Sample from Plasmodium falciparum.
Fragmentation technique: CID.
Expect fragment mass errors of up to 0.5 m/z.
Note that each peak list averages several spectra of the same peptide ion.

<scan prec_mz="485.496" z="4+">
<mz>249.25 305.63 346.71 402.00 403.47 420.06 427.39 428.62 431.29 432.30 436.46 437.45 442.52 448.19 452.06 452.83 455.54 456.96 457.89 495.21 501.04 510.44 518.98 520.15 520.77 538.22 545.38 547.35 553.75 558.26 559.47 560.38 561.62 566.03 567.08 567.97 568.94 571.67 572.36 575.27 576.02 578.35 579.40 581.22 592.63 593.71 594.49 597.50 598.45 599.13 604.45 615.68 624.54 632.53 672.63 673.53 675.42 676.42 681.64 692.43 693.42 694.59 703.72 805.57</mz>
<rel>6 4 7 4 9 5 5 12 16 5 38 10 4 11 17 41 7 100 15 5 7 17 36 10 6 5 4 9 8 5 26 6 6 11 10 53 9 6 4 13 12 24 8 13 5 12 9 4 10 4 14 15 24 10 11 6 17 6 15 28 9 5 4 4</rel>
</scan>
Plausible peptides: {"KKKS[+79.9663]SNFAYLNFFHK": "55%", "KKKSS[+79.9663]NFAYLNFFHK": "40%"}
Localization is not certain.
Peak annotations (best match): b7-H3PO4 2+ 402.00, y6 2+ 403.47, y3 431.29, y3 isotope 432.30, b9-H3PO4 2+ or y12 3+ 518.98, b9 2+ 567.97, b10-H3PO4 2+ 575.27, y4 578.35, y4 isotope 579.40, y9 2+ 593.71, b10 2+ 624.54, b11-H3PO4 2+ 632.53, y5-NH3 675.42, y5-NH3 isotope 676.42, b11 2+ 681.64, y5 692.43, y5 isotope 693.42, y6 805.57